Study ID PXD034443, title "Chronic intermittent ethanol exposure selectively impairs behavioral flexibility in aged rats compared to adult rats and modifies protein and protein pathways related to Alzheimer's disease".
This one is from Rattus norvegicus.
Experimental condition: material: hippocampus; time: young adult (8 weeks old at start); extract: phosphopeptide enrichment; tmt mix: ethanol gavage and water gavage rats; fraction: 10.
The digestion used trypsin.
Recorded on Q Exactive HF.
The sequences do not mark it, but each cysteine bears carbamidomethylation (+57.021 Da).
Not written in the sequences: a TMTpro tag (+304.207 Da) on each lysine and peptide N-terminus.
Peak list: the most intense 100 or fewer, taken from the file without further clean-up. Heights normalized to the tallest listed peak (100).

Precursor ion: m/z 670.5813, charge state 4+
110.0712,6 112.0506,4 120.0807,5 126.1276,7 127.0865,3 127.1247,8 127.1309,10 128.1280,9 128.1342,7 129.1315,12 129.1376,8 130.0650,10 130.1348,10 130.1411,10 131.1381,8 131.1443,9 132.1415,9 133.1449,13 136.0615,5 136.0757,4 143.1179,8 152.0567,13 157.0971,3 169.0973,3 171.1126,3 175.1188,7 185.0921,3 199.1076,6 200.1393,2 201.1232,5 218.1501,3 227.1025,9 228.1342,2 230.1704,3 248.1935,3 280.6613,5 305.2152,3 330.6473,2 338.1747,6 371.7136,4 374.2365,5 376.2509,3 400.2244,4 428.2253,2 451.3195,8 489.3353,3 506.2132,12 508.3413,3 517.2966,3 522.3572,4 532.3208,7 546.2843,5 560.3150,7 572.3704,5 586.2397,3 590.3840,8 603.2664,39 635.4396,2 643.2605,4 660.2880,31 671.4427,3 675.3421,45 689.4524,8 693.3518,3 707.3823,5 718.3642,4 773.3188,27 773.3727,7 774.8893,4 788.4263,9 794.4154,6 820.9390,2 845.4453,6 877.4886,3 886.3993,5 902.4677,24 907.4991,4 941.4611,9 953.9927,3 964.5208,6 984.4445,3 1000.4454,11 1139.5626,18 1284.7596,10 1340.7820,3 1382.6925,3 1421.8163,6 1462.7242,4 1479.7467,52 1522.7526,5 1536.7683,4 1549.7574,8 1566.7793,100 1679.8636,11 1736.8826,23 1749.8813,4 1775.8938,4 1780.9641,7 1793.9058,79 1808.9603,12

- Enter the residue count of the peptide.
  Length: 22 residues.

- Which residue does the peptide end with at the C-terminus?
  Arginine, R.

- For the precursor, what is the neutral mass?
  Neutral mass: 2678.296 Da; formula: (m/z − 1.00728) × 4.

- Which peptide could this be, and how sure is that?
  S(+79.97)WDLGGISPSRPTPALGPGCNR [almost certain]

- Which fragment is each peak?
  126.1276 [tag reporter], 127.1247 [tag reporter], 127.1309 [tag reporter], 128.1280 [tag reporter], 128.1342 [tag reporter], 129.1315 [tag reporter], 129.1376 [tag reporter], 130.1348 [tag reporter], 130.1411 [tag reporter], 131.1381 [tag reporter], 131.1443 [tag reporter], 132.1415 [tag reporter], 133.1449 [tag reporter], 143.1179 [internal-LG-CO], 157.0971 [internal-SP-CO], 169.0973 [internal-PA], 171.1126 [internal-LG], 175.1188 [y1+], 185.0921 [internal-SP], 199.1076 [internal-PT], 201.1232 [internal-IS], 228.1342 [internal-LGG], 305.2152 [tag ion], 330.6473 [y6++], 428.2253 [internal-SPSR], 506.2132 [y4+], 560.3150 [b2-H3PO4+], 586.2397 [y5-NH3+], 603.2664 [y5+], 643.2605 [y6-NH3+], 660.2880 [y6+], 675.3421 [b3-H3PO4+], 773.3188 [b3+], 773.3727 [y7+], 774.8893 [y15-H2O++], 788.4263 [b4-H3PO4+], 820.9390 [b13-H3PO4++], 845.4453 [b5-H3PO4+], 886.3993 [b4+], 902.4677 [b6-H3PO4+], 941.4611 [y9+], 953.9927 [y19++], 1000.4454 [b6+], 1139.5626 [y11+], 1382.6925 [y13+], 1462.7242 [y14-NH3+], 1479.7467 [y14+], 1549.7574 [y15-NH3+], 1566.7793 [y15+], 1679.8636 [y16+], 1736.8826 [y17+], 1775.8938 [y18-H2O+], 1793.9058 [y18+], 1808.9603 [b15-H3PO4+]

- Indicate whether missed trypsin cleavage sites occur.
  No site was missed.

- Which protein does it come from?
  RCG57798, isoform CRA_a (rCG_57798, A6JHL9), residues 126 to 147; the same sequence is also encoded elsewhere (other genes: 1).